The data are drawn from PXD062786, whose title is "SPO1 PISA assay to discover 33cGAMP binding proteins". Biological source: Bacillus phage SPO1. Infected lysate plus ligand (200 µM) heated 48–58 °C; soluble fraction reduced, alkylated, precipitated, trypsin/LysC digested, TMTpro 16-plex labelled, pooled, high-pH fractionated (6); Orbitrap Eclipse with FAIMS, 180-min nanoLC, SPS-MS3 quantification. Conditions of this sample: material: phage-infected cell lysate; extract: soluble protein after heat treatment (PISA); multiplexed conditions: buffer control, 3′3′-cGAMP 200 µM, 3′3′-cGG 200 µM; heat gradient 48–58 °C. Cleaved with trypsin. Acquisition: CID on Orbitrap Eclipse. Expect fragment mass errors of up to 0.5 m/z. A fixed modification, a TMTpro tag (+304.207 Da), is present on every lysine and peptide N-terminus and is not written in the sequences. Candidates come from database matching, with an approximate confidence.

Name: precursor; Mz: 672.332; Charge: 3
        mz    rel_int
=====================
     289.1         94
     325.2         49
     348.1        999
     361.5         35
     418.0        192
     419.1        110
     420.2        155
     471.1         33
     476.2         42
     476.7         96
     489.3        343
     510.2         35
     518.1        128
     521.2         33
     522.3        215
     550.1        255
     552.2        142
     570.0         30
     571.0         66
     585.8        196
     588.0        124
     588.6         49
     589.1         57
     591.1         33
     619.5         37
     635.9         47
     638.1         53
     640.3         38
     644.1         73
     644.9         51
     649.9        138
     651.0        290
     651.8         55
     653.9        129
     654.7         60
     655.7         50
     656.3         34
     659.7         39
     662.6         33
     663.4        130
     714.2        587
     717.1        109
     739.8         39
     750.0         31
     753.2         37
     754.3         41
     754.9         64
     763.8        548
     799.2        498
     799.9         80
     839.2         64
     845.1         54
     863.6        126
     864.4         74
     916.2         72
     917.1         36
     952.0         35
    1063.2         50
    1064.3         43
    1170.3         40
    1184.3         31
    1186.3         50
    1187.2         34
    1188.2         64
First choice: NSSM(ox)VLM(ox)AQEVAENR (confidence 0.99)
PTMs: oxidation on M4 and oxidation on M7
Molecular formula: C75[13C]7H140N22[15N]2O30S2
Bonds covered: 10 of 14
Labelled peaks:
mz,ion
289.1,y2
418.0,y3
420.2,b5++
471.1,y4-H2O
476.7,b6++
489.3,y4
550.1,b7++
585.8,b8++
588.0,y5
588.6,y10++
638.1,y11++
649.9,b9++
714.2,b10++
717.1,y6
763.8,b11++
799.2,b12++ or y14++
839.2,b5
863.6,b13++
916.2,y8
917.1,y8 isotope
1063.2,y9
1064.3,y9 isotope